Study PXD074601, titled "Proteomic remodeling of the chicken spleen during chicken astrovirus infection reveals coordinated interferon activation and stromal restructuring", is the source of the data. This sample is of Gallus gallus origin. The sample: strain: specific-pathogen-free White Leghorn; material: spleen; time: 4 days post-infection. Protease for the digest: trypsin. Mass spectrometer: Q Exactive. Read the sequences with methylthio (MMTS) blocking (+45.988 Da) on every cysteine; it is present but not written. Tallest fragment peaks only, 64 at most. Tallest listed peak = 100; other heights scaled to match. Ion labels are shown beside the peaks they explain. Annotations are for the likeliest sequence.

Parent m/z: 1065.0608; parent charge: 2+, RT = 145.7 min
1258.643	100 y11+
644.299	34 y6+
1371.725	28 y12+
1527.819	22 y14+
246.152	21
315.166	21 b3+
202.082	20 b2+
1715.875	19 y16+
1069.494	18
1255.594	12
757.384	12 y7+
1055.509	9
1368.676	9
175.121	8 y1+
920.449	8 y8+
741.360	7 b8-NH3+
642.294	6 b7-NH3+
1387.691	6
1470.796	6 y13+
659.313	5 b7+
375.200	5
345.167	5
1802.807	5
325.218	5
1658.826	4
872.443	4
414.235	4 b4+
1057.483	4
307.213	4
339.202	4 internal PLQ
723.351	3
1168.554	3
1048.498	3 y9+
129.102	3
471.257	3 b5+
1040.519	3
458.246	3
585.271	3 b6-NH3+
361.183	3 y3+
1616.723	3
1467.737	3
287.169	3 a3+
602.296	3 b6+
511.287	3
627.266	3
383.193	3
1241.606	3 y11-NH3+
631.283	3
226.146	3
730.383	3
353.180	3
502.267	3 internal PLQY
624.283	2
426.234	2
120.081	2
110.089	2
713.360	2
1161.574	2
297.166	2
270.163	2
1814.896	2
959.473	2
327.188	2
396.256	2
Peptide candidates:
- SNLVGMGVIPLQYLPGEDAR (99%)
Modified residues: none | Calculated monoisotopic mass: 2128.0987 Da | Mass error: +3.9 ppm | Matched intensity: 65% | Cleavages seen: 14 of 19 | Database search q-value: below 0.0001 | Protein: Cytoplasmic aconitate hydratase (ACO1, Q90875) | Neutral mass: 2128.107 Da | Residues the ladder does not order: S1-N2, P10-L11, P15-E17, D18-A19